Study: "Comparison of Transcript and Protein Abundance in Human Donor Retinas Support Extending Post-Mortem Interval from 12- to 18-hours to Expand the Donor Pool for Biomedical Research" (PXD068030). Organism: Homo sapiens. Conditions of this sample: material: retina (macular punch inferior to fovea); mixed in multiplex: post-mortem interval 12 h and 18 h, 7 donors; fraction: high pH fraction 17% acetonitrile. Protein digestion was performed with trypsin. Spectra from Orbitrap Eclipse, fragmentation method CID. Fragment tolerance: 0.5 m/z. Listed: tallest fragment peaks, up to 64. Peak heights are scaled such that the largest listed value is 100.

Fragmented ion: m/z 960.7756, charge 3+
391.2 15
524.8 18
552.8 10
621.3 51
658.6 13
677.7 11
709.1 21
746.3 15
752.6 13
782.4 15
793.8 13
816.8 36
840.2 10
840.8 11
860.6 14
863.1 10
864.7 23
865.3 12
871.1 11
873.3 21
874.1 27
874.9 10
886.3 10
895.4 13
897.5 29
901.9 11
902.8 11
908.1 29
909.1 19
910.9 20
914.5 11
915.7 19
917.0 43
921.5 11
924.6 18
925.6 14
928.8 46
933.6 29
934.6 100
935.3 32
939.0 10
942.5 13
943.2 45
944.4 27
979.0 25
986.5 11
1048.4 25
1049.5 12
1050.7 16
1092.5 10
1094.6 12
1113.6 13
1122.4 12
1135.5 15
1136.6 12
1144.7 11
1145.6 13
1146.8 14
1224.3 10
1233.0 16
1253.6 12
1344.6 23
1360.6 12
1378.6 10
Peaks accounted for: 391.2 [y3] | 621.3 [y5] | 934.6 [y8] | 1048.4 [y9] | 524.8 [y9²⁺] | 1135.5 [y10] | 979.0 [y18²⁺] | 924.6 [b6] | 1144.7 [b8] | 752.6 [b12²⁺] | 816.8 [b13²⁺] | 917.0 [b15²⁺] | 864.7 [b14-H2O²⁺] | 908.1 [b15-H2O²⁺] | 1049.5 [y9 13C] | 1136.6 [y10 13C]
Peptide matches:
- (+304.21)-GPNYTSGYGTNSELSNPSETESER - 90%
Mods: a TMTpro tag on the N-terminus | Theoretical neutral mass: 2879.3018 Da | Mass error: +1.1 ppm | Share of listed intensity explained: 36% | Cleavages seen: 9 of 23 | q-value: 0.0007 | Species: Homo sapiens | Neutral mass: 2879.305 Da